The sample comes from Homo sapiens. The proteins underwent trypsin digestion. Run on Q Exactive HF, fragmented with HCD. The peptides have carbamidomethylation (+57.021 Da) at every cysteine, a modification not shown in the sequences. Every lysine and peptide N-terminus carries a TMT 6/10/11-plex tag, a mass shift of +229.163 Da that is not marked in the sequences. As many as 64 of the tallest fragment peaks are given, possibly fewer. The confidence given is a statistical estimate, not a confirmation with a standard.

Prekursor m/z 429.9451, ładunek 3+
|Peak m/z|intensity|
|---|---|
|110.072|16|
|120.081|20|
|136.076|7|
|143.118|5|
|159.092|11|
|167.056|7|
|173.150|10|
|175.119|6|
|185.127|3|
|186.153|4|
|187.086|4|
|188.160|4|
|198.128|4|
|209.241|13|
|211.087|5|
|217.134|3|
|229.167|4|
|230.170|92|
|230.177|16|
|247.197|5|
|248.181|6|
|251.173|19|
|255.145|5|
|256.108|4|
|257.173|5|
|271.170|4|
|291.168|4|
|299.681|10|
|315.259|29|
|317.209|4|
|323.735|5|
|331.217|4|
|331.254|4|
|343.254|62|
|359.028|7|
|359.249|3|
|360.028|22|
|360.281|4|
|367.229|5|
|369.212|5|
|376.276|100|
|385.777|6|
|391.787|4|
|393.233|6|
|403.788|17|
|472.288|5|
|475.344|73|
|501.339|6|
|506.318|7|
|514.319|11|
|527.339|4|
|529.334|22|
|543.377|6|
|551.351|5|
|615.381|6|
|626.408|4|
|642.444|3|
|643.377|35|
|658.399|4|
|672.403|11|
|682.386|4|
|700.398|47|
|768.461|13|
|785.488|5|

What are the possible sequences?
LWNGLVK
Estimated confidence: 0.99

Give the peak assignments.
376.276 [y1] | 475.344 [y2] | 343.254 [b1] | 529.334 [b2] | 643.377 [b3] | 700.398 [b4] | 359.249 [y1-NH3] | 682.386 [b4-H2O] | 315.259 [a1] | 501.339 [a2] | 615.381 [a3] | 672.403 [a4] | 159.092 [W immonium] | 230.170 [cleaved tag]

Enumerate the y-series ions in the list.
y1 and y2.

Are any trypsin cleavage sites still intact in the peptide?
Zero missed sites.

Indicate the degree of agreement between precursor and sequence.
Since the calculated m/z is 429.9445, the error works out to +1.4 ppm.